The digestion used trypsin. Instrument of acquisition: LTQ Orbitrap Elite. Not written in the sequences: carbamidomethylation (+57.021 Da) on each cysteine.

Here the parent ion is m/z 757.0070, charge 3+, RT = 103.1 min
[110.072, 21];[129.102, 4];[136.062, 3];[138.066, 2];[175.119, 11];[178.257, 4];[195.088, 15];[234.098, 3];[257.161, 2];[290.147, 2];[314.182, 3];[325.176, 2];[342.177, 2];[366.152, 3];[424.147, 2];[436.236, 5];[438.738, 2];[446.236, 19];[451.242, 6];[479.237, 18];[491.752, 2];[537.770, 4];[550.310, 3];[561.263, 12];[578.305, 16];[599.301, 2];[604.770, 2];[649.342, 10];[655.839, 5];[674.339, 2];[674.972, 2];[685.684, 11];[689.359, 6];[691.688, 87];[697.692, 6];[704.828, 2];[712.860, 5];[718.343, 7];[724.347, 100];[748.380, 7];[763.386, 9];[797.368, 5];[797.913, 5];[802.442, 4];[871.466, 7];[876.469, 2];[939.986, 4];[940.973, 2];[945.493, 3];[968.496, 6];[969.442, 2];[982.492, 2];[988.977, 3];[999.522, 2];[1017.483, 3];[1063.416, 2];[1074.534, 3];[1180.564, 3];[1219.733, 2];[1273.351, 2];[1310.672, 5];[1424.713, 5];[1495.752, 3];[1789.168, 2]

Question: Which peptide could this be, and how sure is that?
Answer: HGGGGIVANLS(ph)EQS(ph)LKDGVDR
Assignment confidence: confident, 99%

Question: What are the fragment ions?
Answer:
  175.12 y1
  290.15 y2
  446.24 y4
  561.26 y5
  689.36 y6
  802.44 y7
  969.44 y8
  195.09 b2
  366.15 b5
  479.24 b6
  578.31 b7
  649.34 b8
  325.18 b8²⁺
  763.39 b9
  876.47 b10
  438.74 b10²⁺
  871.47 y8-H3PO4
  436.24 y8-H3PO4²⁺
  999.52 y9-H3PO4
  604.77 y10-H2O²⁺
  704.83 y12-H3PO4²⁺
  797.37 y14-H3PO4²⁺
  988.98 y19-H3PO4²⁺
  1017.48 y20-H3PO4²⁺
  234.10 b3-H2O
  945.49 b11-H3PO4
  1074.53 b12-H3PO4
  537.77 b12-H3PO4²⁺
  451.24 a6
  550.31 a7
  724.35 precursor-H3PO4³⁺
  110.07 immonium H

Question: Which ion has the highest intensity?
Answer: The signal at m/z 724.347 corresponds to precursor-H3PO4³⁺, namely the whole peptide after loss of phosphoric acid.

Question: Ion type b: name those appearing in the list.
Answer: b2, b5, b6, b7, b8, b9 and b10.

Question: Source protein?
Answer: Protein phosphatase 1 regulatory subunit 7 (Ppp1r7, Q3UM45), residues 35 to 55.